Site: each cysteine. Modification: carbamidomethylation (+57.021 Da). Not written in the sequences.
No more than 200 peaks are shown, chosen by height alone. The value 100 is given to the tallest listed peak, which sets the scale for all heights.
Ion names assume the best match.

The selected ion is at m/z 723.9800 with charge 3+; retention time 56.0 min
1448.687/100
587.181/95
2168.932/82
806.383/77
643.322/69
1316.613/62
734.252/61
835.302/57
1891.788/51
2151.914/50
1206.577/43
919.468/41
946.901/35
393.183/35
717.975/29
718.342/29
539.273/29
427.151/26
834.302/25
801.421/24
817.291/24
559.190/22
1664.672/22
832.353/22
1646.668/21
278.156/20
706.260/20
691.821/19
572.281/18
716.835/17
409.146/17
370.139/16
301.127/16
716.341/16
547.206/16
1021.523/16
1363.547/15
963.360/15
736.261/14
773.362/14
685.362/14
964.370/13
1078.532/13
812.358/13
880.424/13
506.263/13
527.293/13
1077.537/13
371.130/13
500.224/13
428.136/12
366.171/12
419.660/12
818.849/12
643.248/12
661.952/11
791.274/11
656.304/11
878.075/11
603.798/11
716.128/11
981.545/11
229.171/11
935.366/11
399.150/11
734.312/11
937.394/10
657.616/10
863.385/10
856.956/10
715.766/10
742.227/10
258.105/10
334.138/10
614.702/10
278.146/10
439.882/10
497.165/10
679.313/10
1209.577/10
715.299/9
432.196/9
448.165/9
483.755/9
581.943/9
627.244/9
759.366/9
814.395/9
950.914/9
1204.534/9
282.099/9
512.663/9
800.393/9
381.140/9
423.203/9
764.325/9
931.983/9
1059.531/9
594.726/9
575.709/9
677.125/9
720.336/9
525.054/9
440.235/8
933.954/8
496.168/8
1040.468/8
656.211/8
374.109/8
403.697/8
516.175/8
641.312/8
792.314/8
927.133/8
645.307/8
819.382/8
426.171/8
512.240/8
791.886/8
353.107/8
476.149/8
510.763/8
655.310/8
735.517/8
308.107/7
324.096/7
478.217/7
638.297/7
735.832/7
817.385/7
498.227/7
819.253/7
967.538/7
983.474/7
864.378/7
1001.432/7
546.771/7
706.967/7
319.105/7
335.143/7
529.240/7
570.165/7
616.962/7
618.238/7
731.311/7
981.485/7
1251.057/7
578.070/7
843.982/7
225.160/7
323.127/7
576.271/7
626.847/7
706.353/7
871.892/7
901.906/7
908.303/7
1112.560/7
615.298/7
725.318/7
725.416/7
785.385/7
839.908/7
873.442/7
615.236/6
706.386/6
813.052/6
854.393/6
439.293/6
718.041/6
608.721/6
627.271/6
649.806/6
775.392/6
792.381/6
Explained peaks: 278.156 y2; 353.107 b4-H2O; 393.183 y3; 403.697 y6^2; 428.136 b5; 506.263 y4; 510.763 y8^2; 527.293 internal-LYHI; 529.240 internal-YHID; 539.273 y9^2; 570.165 b6-H2O; 603.798 y10^2; 643.322 y5; 717.975 parent-H2O^3; 718.342 y12^2; 791.886 y13^2; 792.381 y13^2+i; 806.383 y6; 819.253 b8-NH3; 863.385 y14-NH3^2; 871.892 y14^2; 919.468 y7; 946.901 b17^2; 1001.432 y17^2; 1059.531 y9-H2O; 1077.537 y9; 1078.532 y9+i; 1206.577 y10; 1316.613 y11-H2O; 1646.668 b15-H2O; 1664.672 b15
Proposed peptide: [Gln->pyro-Glu]-QGSDGCFTQEGTLYHIDMK 0.99
Calculated monoisotopic mass: 2168.9143 Da
Mass error: +1.8 ppm
Intensity explained: 27%
Bond coverage: 13 of 18
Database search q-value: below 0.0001
Measured neutral mass: 2168.918 Da
Stretches of unproven order: Q1-G2, S3-G5, T8-Q9, M18-K19

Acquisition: The protein sample was treated with trypsin for digestion. The instrument in this experiment was timsTOF Pro.